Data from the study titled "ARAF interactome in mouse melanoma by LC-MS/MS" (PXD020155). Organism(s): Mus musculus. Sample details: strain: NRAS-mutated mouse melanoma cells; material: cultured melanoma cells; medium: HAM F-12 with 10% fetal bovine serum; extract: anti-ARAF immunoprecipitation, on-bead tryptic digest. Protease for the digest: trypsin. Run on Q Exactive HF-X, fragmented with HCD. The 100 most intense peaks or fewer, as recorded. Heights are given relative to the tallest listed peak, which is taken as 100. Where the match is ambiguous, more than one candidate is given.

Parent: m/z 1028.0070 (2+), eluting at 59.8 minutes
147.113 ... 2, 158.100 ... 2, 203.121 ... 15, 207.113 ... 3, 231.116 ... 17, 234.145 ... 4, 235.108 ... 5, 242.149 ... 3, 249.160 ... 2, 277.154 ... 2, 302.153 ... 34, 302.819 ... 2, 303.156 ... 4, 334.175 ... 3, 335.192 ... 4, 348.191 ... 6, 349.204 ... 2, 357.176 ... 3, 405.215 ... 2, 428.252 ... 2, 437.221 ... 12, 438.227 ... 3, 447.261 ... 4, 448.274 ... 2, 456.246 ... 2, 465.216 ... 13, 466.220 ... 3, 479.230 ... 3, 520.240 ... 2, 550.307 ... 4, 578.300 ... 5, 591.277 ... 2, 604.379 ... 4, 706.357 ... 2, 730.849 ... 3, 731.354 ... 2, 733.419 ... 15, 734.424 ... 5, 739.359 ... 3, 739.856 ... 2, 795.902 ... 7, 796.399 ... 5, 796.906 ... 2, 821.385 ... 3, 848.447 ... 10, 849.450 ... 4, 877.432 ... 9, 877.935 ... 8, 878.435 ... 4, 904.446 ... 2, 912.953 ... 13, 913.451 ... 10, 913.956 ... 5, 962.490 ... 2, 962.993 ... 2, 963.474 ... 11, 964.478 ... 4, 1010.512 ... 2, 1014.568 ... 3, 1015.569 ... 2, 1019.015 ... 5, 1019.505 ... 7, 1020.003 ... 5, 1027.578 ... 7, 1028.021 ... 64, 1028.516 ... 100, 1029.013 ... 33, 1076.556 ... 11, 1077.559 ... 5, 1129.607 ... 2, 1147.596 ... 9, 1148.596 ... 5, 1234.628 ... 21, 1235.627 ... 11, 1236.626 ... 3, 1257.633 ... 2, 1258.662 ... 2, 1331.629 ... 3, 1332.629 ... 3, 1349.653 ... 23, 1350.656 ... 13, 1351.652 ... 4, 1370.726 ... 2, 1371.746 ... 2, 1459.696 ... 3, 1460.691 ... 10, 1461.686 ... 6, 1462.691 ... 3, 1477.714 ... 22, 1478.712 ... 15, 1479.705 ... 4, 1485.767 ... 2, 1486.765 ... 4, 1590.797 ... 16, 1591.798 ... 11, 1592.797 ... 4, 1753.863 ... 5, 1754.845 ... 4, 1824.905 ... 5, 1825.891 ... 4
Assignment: MVAYLQDSALDDERLTSK
Reliability: 0.99
Also possible: -
Precursor error: +0.2 ppm
Bonds covered: 17 of 17
Source protein: GRB10-interacting GYF protein 2 (Gigyf2, Q6Y7W8)
Position in protein: 499-516
Observed mass: 2053.999 Da
Stretches of unproven order: none
Peak labels: 147.113 y1 | 203.121 a2 | 207.113 int. AY-CO | 231.116 b2 | 234.145 y2 | 235.108 int. AY | 242.149 int. LQ | 249.160 int. YL-CO | 277.154 int. YL | 302.153 b3 | 303.156 b3 isotope | 334.175 int. VAY | 335.192 y3 | 348.191 int. AYL | 357.176 int. LQD | 405.215 int. YLQ | 437.221 a4 | 438.227 a4 isotope | 447.261 int. VAYL | 448.274 y4 | 465.216 b4 | 466.220 b4 isotope | 520.240 int. YLQD | 550.307 a5 | 578.300 b5 | 604.379 y5 | 706.357 b6 | 730.849 y13-NH3(2+) | 731.354 y13-NH3(2+) isotope | 733.419 y6 | 734.424 y6 isotope | 739.359 y13(2+) | 739.856 y13(2+) isotope | 795.902 y14(2+) | 796.399 y14(2+) isotope | 796.906 y14(2+) 2nd isotope | 821.385 b7 | 848.447 y7 | 849.450 y7 isotope | 877.432 y15(2+) | 877.935 y15(2+) isotope | 878.435 y15(2+) 2nd isotope | 904.446 y16-NH3(2+) | 912.953 y16(2+) | 913.451 y16(2+) isotope | 913.956 y16(2+) 2nd isotope | 962.490 y17(2+) | 962.993 y17(2+) isotope | 963.474 y8 | 964.478 y8 isotope | 1076.556 y9 | 1077.559 y9 isotope | 1147.596 y10 | 1148.596 y10 isotope | 1234.628 y11 | 1235.627 y11 isotope | 1236.626 y11 2nd isotope | 1332.629 y12-NH3 | 1349.653 y12 | 1350.656 y12 isotope | 1351.652 y12 2nd isotope | 1459.696 y13-H2O | 1460.691 y13-NH3 | 1461.686 y13-NH3 isotope | 1462.691 y13-NH3 2nd isotope | 1477.714 y13 | 1478.712 y13 isotope | 1479.705 y13 2nd isotope | 1590.797 y14 | 1591.798 y14 isotope | 1592.797 y14 2nd isotope | 1753.863 y15 | 1824.905 y16